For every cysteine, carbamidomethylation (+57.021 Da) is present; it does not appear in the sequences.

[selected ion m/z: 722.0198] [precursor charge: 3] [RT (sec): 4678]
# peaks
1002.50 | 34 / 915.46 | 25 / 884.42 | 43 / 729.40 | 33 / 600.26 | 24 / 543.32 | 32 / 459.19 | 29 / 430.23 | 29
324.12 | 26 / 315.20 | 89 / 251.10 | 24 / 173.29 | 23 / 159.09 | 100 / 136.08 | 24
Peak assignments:
- y3+ +PAK, 315.20
- y4+ +D, 430.23
- y5+ +I, 543.32
- y6+ +W, 729.40
- y7+ +W, 915.46
- y8+ +S, 1002.50
- b3-NH3+, 324.12
- b5-NH3+, 600.26
- b8-H2O+, 884.42
- internal-YS, 251.10
- immonium Y, 136.08
- immonium W, 159.09
ID: QPDYLGIDPYSWWIDPAK - 0.90
Molecular formula: C104H142N22O29 | Theoretical neutral mass: 2163.0313 Da | From protein: ABC transporter, periplasmic substrate-binding protein, hypothetical (BruAb1_0010, Q57G01) | Observed mass: 2163.038 Da | Residues whose order the peaks leave open: Q1-Y10, P16-K18

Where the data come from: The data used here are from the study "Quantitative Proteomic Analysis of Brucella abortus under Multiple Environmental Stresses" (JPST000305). Species sampled: Brucella abortus. Conditions of this sample: strain: 104-M; material: cells. Protein digestion was performed with trypsin. These spectra were measured on Q Exactive.